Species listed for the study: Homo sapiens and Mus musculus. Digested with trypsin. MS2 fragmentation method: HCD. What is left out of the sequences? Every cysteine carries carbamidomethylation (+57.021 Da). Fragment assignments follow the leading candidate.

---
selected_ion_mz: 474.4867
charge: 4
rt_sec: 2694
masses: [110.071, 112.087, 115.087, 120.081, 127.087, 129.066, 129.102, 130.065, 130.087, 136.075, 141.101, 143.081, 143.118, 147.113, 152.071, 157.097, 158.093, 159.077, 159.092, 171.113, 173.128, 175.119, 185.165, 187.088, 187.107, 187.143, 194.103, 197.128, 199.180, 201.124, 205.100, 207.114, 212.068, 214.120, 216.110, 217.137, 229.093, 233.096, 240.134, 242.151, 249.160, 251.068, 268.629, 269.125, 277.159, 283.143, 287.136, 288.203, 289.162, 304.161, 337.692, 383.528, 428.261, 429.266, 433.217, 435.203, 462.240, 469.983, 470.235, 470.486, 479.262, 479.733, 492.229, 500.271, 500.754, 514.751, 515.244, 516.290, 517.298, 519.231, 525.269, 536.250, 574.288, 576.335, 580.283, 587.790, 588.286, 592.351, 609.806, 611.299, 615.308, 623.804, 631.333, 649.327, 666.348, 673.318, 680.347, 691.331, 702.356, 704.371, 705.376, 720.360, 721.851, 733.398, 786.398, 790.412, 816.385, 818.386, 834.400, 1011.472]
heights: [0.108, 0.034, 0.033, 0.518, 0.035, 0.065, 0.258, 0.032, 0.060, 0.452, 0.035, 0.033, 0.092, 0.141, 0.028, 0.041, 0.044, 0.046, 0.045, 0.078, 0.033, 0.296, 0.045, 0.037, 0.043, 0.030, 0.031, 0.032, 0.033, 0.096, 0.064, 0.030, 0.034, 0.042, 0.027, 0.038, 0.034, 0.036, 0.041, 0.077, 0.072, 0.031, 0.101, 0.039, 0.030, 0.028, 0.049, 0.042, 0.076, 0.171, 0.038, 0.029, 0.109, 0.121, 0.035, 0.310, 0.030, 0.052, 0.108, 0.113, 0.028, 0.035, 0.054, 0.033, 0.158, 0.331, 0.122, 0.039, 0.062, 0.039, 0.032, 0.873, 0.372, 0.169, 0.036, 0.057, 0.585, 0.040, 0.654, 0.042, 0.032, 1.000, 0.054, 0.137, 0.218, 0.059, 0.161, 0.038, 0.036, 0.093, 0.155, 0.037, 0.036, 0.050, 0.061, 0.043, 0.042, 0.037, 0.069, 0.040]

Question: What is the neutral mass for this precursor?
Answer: 1893.918 Da, which is the difference m/z − 1.00728 multiplied by 4.

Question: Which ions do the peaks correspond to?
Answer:
- y1, 175.119
- y2, 304.161
- y3, 435.203
- y4, 536.250
- y4^2, 268.629
- y5, 649.327
- b6^2, 433.217
- b7^2, 514.751
- b8^2, 588.286
- b9^2, 623.804
- b10^2, 680.347
- y1-NH3, 158.093
- y2-NH3, 287.136
- b7-NH3, 1011.472
- p-H2O^4, 469.983
- p-NH3^4, 470.235
- int. TM-CO, 205.100
- int. TM, 233.096
- imm R-NH3, 112.087
- imm F, 120.081
- imm Y, 136.075
- p-NH3^4 M+1, 470.486

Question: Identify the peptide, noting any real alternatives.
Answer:
* YPRREYYFAITMER [secure]

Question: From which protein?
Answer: Succinate--CoA ligase [ADP-forming] subunit beta, mitochondrial (SUCLA2, Q9P2R7, Homo sapiens), residues 162 to 175; number of other genes with the same peptide: 1.